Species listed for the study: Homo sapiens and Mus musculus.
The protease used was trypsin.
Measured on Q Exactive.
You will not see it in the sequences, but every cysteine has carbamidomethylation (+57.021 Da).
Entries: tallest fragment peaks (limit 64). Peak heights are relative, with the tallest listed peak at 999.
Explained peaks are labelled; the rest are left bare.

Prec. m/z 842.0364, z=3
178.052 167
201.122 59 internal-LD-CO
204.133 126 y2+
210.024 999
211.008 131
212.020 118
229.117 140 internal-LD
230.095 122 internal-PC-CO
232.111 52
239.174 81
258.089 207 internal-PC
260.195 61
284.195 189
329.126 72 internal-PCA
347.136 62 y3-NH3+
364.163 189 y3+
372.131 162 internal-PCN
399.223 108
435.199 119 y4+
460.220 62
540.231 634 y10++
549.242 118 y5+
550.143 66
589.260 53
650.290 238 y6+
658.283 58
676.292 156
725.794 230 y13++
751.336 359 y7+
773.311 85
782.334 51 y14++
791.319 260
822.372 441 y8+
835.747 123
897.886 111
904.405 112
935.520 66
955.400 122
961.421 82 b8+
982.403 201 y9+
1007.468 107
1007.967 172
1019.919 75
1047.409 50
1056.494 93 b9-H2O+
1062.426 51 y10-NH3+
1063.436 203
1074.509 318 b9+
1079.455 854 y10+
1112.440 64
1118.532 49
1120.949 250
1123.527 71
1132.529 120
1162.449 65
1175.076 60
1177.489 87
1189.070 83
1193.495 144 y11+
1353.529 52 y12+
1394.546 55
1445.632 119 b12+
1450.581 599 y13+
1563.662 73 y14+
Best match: LLDSEDCKLPCNPCATTNACGK
How sure: 98%
Molecular formula: C100H166N30O38S4
Calculated monoisotopic mass: 2523.0862 Da
Precursor error: +0.5 ppm
Share of listed intensity explained: 56%
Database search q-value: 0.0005
Cleavage: one end was not made by the enzyme
Stretches of unproven order: L1-K8, G21-K22